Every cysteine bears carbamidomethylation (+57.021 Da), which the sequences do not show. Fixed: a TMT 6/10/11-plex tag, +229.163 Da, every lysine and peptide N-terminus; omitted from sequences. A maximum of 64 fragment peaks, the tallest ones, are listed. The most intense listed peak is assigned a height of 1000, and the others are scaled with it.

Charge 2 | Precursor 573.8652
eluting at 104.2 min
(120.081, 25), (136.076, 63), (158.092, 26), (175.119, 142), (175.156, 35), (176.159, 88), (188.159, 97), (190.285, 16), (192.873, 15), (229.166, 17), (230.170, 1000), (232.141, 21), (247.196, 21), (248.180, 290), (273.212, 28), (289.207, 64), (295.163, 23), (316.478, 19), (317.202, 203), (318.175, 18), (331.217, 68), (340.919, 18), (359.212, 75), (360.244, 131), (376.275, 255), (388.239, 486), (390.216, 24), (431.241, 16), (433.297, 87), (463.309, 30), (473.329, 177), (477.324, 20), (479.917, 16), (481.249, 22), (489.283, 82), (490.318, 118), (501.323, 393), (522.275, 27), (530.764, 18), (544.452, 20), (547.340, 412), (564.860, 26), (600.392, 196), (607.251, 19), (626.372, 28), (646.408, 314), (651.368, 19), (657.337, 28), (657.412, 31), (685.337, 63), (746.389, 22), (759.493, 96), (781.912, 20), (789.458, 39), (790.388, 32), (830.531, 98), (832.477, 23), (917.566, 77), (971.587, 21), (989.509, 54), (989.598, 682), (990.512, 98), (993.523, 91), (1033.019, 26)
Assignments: y1 +K at 376.28; y2 +G at 433.30; y3 +G at 490.32; y4 +G at 547.34; y5 +V at 646.41; y6 +I at 759.49; y7 +A at 830.53; b1 +S at 317.20; b2 +A at 388.24; b3 +I at 501.32; b4 +V at 600.39; b5 +G at 657.41; a1 at 289.21; a2 at 360.24; a3 at 473.33; precursor-H2O²⁺ at 564.86; whole tag at 230.17
Candidate: SAIVGGGK
ID confidence: almost certain
Mods: only the fixed ones
Formula: C45[13C]8H93N11[15N]2O14
Theoretical neutral mass: 1145.7174 Da
Intensity explained: 60%
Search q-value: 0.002
From protein: Keratin, type II cytoskeletal 4 (KRT4, P19013)
Organism: Homo sapiens
Termini: one end was not made by the enzyme
Stretches of unproven order: none

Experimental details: Species of origin: Homo sapiens. Digested with trypsin. Note that the data were acquired on Q Exactive with HCD fragmentation.